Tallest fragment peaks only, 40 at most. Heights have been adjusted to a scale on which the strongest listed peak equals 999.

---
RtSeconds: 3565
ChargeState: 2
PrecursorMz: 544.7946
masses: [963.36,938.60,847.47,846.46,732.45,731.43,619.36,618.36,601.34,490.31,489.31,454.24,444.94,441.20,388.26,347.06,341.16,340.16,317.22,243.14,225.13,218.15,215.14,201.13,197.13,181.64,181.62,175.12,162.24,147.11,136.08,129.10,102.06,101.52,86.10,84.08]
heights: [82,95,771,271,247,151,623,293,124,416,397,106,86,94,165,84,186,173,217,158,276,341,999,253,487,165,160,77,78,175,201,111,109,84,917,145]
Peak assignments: [(215.14, "a2"), (86.10, "imm(L/I)"), (489.31, "y5"), (218.15, "y2"), (618.36, "y6"), (225.13, "b2-H2O"), (846.46, "y8"), (201.13, "y2-NH3"), (317.22, "y3"), (147.11, "y1"), (340.16, "b3-H2O"), (388.26, "y4"), (243.14, "b2"), (731.43, "y7"), (84.08, "imm(K-NH3)"), (129.10, "y1-H2O"), (102.06, "a1")]
Interpretation: ELDLETAVAK (99%)
Modifications: none | Monoisotopic mass: 1087.5761 Da | Precursor error: -1.3 ppm | Intensity explained: 55% | Backbone bonds with an ion: 8 of 9 | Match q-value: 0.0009

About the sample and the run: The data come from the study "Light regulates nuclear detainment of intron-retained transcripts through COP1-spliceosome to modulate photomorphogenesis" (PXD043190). Biological source: Arabidopsis thaliana. Sample conditions: genotype: DCS3 overexpression (HA tag); treatment: immunoprecipitation bait DCS3 (HA tag). Proteolysis was carried out with trypsin. The mass spectrometer used was Orbitrap Fusion, with HCD as the fragmentation method.